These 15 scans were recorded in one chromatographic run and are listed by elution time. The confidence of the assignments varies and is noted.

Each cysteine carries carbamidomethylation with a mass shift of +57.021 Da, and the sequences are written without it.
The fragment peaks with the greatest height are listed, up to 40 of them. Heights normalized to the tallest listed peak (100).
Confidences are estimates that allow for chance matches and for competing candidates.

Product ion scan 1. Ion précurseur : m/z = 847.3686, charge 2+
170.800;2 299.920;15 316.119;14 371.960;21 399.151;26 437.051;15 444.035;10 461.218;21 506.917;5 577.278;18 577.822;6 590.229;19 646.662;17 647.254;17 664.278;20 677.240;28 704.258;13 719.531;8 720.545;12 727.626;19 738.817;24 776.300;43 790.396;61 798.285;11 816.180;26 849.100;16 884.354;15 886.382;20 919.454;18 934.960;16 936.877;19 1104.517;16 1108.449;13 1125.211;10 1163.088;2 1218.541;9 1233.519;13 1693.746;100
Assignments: 577.278 is y5; 790.396 is y8 +AAA; 1104.517 is y12; 590.229 is b5; 647.254 is b6 +G; 776.300 is b7 +E; 1693.746 is precursor
Interpretation: ETTEEGEGAAAAAEETK (confidence 0.90)
Mods: none
Matched intensity: 37%
Neutral mass: 1692.723 Da

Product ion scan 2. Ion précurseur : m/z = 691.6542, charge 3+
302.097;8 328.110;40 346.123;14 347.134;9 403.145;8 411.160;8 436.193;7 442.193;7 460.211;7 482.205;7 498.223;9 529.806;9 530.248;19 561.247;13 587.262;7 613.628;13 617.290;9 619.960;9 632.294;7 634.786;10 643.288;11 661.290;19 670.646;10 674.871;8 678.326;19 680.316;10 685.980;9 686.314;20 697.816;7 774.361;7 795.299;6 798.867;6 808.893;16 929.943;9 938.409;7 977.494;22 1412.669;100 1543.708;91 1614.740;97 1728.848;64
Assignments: 977.494 is y8; 678.326 is y11++ +SYQ; 1412.669 is y12 +G; 1543.708 is y13 +M; 1614.740 is y14 +A; 346.123 is b3 +DTE; 530.248 is b5 +IA; 661.290 is b6 +M; 798.867 is y14-H2O++; 328.110 is b3-H2O; 685.980 is precursor-NH3+++; 686.314 is precursor-NH3+++ M+1
Interpretation: DTEIAMGSYQPHHTWATK (confidence 0.90)
Mods: none
Matched intensity: 60%
Neutral mass: 2071.941 Da

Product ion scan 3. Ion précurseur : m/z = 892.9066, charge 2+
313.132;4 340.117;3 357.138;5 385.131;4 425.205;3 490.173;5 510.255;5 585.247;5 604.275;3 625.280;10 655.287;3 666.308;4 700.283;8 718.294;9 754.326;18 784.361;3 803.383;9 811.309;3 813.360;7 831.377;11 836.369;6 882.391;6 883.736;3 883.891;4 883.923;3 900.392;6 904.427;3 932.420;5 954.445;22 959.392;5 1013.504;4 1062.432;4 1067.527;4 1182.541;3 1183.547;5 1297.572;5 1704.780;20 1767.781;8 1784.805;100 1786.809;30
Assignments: 510.255 is y4; 625.280 is y5 +D; 754.326 is y6 +E; 954.445 is y8 +TV; 1067.527 is y9 +L; 1182.541 is y10 +D; 1297.572 is y11 +D; 836.369 is y15++; 718.294 is b7; 831.377 is b8 +L; 932.420 is b9 +T; 585.247 is b6-H2O; 700.283 is b7-H2O; 813.360 is b8-H2O; 803.383 is a8; 904.427 is a9; 883.891 is precursor-H2O++; 1784.805 is precursor
Interpretation: LSGTEDDLTVEDYEAK (confidence 0.99)
Mods: none
Matched intensity: 63%
Neutral mass: 1783.799 Da

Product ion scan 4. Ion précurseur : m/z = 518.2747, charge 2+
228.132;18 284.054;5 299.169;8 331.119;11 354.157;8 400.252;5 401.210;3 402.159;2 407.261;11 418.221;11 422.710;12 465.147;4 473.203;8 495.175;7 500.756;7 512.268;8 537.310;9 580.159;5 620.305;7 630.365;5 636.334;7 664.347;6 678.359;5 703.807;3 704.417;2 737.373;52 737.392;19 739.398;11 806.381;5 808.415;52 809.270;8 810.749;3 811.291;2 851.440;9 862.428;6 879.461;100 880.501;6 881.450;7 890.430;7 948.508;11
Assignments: 407.261 is y3 +IFK; 636.334 is y5 +ND; 737.392 is y6 +T; 808.415 is y7 +A; 879.461 is y8 +A; 228.132 is b3 +GVA; 299.169 is b4 +A; 862.428 is y8-NH3; 402.159 is int(ATND)
Interpretation: GVAATNDIFK (confidence 0.99)
Mods: none
Matched intensity: 47%
Neutral mass: 1034.535 Da

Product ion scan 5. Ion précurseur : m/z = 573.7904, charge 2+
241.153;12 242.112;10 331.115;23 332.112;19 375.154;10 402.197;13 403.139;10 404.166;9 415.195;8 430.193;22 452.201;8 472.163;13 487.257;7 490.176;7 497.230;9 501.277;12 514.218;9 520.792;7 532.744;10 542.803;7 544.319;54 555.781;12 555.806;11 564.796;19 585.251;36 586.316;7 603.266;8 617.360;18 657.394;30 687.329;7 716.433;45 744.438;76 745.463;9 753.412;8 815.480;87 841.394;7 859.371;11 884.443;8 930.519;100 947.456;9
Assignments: 544.319 is y5; 657.394 is y6 +I; 744.438 is y7 +S; 815.480 is y8 +A; 332.112 is b3 +DTD; 403.139 is b4 +A; 490.176 is b5 +S; 603.266 is b6 +I; 859.371 is b9 +ANA; 472.163 is b5-H2O; 585.251 is b6-H2O; 564.796 is precursor-H2O++
Interpretation: DTDASIANALR (confidence 0.99)
Mods: none
Matched intensity: 47%
Neutral mass: 1145.566 Da

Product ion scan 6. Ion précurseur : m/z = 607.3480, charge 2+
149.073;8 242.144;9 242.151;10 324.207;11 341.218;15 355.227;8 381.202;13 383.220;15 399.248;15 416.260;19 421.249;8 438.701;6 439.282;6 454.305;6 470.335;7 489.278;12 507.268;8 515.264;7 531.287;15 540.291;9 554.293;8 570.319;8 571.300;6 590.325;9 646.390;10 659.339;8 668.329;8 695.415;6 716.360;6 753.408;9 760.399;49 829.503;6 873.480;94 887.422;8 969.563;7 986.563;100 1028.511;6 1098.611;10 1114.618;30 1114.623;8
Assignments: 416.260 is y3 +LQR; 531.287 is y4 +D; 659.339 is y5 +Q; 760.399 is y6 +T; 873.480 is y7 +L; 986.563 is y8 +L; 1114.623 is y9 +Q; 341.218 is b3 +VQL; 454.305 is b4 +L; 242.151 is int(QL)
Interpretation: VQLLTQDLQR (confidence 0.99)
Mods: none
Matched intensity: 54%
Neutral mass: 1212.681 Da

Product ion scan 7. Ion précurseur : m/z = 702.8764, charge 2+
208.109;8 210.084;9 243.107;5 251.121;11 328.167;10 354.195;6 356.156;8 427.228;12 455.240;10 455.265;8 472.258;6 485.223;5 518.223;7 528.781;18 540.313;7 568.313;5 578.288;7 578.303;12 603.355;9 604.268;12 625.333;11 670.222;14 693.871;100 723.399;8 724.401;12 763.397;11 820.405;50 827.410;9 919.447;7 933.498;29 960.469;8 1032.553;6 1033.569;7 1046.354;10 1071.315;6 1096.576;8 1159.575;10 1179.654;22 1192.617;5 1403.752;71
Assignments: 763.397 is y9; 820.405 is y10 +G; 933.498 is y11 +I; 1032.553 is y12 +V; 1179.654 is y13 +F; 472.258 is b4; 208.109 is b2-H2O; 356.156 is b3-NH3; 568.313 is b5-NH3; 625.333 is b6-NH3; 724.401 is b7-NH3; 1096.576 is b12-H2O; 693.871 is precursor-H2O++
Interpretation: QPFVIGVSGGTASGK (confidence 0.90)
Mods: none
Matched intensity: 48%
Neutral mass: 1403.738 Da

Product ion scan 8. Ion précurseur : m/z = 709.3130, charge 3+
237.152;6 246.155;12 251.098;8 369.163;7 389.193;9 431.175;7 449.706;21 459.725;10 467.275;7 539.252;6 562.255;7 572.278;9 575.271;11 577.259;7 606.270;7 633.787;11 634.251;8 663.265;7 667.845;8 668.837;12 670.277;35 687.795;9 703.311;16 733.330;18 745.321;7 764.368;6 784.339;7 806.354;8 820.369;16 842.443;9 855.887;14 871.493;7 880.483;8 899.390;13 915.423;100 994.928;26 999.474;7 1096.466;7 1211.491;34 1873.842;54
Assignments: 246.155 is y2 +AR; 915.423 is y8; 820.369 is y14++; 855.887 is y15++ +A; 1873.842 is y16 +Y; 994.928 is y17++ +D; 634.251 is b5; 733.330 is b6 +V; 1096.466 is b9 +EFS; 1211.491 is b10 +D; 449.706 is y8-NH3++; 703.311 is precursor-H2O+++; 670.277 is int(PRDADD)
Interpretation: HDYAFVEFSDPRDADDAR (confidence 0.99)
Mods: none
Matched intensity: 62%
Neutral mass: 2124.917 Da

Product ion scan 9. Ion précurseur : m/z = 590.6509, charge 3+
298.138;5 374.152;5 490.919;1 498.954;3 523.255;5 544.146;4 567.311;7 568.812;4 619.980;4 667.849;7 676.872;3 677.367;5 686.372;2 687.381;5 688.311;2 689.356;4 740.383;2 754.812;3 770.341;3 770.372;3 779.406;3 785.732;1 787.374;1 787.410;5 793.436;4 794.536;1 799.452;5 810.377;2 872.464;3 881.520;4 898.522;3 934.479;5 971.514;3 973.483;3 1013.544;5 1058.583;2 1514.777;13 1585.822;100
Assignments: 686.372 is y6; 799.452 is y7 +L; 898.522 is y8 +V; 568.812 is y10++ +HT; 1514.777 is y13 +YTN; 1585.822 is y14 +A; 667.849 is y12-NH3++; 298.138 is int(PEA)
Interpretation: AIAYTNHTVLPEALEK (confidence 0.90)
Mods: none
Matched intensity: 59%
Neutral mass: 1768.931 Da

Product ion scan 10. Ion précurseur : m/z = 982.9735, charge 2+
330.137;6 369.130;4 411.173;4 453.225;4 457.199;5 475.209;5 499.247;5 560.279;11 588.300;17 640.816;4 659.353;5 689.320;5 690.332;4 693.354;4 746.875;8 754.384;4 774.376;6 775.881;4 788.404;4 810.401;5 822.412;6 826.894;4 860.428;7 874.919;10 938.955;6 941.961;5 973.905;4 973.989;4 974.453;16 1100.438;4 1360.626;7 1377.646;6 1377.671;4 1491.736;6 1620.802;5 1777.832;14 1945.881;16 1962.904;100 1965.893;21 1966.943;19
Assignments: 475.209 is y4; 588.300 is y5 +L; 1377.646 is b11; 689.320 is b11++; 457.199 is y4-H2O; 1360.626 is b11-NH3; 974.453 is precursor-NH3++
Interpretation: EAIQEQM[Oxidation]DRFILQEQA (confidence 0.60)
Neutral mass: 1963.932 Da

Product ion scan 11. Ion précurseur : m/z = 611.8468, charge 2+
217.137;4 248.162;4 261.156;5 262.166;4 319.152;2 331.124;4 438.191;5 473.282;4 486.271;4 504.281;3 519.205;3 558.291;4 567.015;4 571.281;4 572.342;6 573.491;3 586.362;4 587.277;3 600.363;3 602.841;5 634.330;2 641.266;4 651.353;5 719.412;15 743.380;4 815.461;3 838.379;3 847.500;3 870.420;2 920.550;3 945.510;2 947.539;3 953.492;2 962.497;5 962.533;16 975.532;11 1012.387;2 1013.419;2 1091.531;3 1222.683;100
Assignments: 248.162 is y2 +TK; 572.342 is y5 +PNI; 719.412 is y6 +F; 847.500 is y7 +K; 962.533 is y8 +D; 261.156 is b2 +FL; 504.281 is b4 +DK; 651.353 is b5 +F; 975.532 is b8 +PNI; 945.510 is y8-NH3; 486.271 is b4-H2O; 634.330 is b5-NH3; 947.539 is a8; 602.841 is precursor-H2O++; 1222.683 is precursor
Interpretation: FLDKFPNITK (confidence 0.99)
Mods: none
Matched intensity: 69%
Neutral mass: 1221.679 Da

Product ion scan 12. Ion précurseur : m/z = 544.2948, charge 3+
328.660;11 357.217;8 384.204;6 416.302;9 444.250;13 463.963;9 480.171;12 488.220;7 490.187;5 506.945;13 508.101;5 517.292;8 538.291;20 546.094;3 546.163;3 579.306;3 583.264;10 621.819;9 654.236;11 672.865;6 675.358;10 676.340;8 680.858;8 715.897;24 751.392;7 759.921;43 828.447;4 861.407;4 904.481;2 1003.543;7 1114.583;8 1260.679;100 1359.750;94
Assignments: 416.302 is y3 +LRK; 904.481 is y7; 1260.679 is y10 +VEK; 1359.750 is y11 +V; 715.897 is y12++ +A; 828.447 is b8; 538.291 is precursor-H2O+++
Interpretation: [Acetyl]-ASAVVEKTEEELRK (confidence 0.90)
Mods: acetylation on the N-terminus
Matched intensity: 51%
Neutral mass: 1629.863 Da

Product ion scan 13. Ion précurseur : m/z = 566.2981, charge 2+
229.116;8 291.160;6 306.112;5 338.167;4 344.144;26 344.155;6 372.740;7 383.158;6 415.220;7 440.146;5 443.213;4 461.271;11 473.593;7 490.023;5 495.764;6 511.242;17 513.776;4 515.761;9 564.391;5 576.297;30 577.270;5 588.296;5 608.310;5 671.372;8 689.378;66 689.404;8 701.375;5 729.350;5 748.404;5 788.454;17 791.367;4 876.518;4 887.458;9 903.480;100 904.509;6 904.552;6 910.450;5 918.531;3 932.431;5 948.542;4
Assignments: 461.271 is y5; 576.297 is y6 +D; 689.378 is y7 +L; 788.454 is y8 +V; 903.480 is y9 +D; 229.116 is b2 +DI; 344.144 is b3 +D; 443.213 is b4 +V; 671.372 is y7-H2O; 910.450 is b9-H2O; 415.220 is a4
Interpretation: DIDVLDGLSGK (confidence 0.99)
Mods: none
Matched intensity: 62%
Neutral mass: 1130.582 Da

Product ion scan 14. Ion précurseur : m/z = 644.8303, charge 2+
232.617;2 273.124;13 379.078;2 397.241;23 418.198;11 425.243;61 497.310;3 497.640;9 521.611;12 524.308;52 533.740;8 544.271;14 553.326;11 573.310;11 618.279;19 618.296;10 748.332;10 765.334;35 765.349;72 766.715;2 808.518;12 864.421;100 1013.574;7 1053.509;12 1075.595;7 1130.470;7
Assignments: 418.198 is y3 +ENR; 618.279 is y5 +AE; 765.349 is y6 +F; 864.421 is y7 +V; 425.243 is b4; 524.308 is b5 +V; 748.332 is y6-NH3; 397.241 is a4
Interpretation: [Gln->pyro-Glu]-QLTVVFAEENR (confidence 0.90)
Mods: cyclisation to pyroglutamate on the N-terminus
Matched intensity: 66%
Neutral mass: 1287.646 Da

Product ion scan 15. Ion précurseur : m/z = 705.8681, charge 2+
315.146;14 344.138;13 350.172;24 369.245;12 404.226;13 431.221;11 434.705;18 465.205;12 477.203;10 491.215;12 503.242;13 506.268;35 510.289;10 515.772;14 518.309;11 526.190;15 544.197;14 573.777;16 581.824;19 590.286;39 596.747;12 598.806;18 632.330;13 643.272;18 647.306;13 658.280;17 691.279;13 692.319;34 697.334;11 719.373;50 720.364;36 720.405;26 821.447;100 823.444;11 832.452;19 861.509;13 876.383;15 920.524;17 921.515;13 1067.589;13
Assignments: 506.268 is y4; 720.405 is y6 +TL; 821.447 is y7 +T; 920.524 is y8 +V; 1067.589 is y9 +F; 491.215 is b4; 590.286 is b5 +V
Interpretation: DLDFVTTLPYAR (confidence 0.90)
Mods: none
Matched intensity: 31%
Neutral mass: 1409.722 Da

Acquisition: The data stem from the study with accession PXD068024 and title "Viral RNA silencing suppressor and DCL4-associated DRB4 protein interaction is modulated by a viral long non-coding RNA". Taxon: Nicotiana benthamiana. Recorded for this sample: material: leaf; treatment: TurboID-EYFP-p14 (bait); extract: streptavidin enrichment of biotinylated proteins; dose: 200 µM biotin; time: 40 h post-infiltration plus 6 h biotin; method: timsTOF Pro 2, DDA. Proteolysis: trypsin.